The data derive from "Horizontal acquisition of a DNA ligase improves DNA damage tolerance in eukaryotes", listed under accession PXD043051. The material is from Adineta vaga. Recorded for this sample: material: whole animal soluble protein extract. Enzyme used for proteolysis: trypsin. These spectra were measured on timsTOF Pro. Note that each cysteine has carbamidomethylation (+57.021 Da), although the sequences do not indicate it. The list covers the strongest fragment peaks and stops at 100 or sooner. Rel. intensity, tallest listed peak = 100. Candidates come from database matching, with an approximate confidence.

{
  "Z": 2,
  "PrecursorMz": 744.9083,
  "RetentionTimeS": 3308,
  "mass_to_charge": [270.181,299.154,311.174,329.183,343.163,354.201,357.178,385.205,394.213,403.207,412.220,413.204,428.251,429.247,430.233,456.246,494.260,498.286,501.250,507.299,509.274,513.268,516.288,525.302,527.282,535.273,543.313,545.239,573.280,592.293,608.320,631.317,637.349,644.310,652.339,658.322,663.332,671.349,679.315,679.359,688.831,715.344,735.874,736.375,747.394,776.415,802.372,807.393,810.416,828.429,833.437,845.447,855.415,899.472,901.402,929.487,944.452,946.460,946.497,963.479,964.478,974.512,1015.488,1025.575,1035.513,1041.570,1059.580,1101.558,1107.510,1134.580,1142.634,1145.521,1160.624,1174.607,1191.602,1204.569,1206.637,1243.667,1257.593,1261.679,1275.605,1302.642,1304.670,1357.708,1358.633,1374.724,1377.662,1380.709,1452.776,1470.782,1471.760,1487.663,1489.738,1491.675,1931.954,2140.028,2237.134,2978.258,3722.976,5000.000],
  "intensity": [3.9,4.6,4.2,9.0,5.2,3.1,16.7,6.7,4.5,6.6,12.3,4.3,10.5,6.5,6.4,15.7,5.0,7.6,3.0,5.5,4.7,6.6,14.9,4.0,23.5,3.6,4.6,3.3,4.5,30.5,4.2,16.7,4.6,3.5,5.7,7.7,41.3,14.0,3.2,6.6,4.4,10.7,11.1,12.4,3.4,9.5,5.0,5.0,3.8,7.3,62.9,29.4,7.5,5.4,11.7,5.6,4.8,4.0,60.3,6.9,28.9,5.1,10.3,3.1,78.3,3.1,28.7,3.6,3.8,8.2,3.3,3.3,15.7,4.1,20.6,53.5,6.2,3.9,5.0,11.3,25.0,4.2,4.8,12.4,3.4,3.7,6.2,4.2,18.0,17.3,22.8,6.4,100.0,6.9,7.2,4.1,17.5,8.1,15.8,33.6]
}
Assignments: 311.174 [b3-H2O]; 329.183 [b3]; 343.163 [internal DLGG]; 403.207 [y4]; 412.220 [b4-H2O]; 413.204 [b4-NH3]; 430.233 [b4]; 516.288 [y5]; 525.302 [b5-H2O]; 543.313 [b5]; 631.317 [y6]; 679.359 [y13-H2O++]; 828.429 [y8-NH3]; 845.447 [y8]; 946.497 [y9]; 1041.570 [y10-H2O]; 1059.580 [y10]; 1142.634 [y11-H2O]; 1160.624 [y11]; 1243.667 [y12-H2O]; 1261.679 [y12]; 1357.708 [y13-H2O]
Peptide matches:
1) INTTLTTLDLGGNR - 99%
PTMs: none
Precursor mass error: +5.2 ppm
Share of listed intensity explained: 22%
Bonds covered: 8 of 13
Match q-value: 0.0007
Protein match: RNI-like protein (BJG266_LOCUS35192, A0A815HRU4)
Protein positions: 227-240
Neutral mass: 1487.802 Da
Order not fixed by the main ion series: I1-N2, T7-L8, G11-R14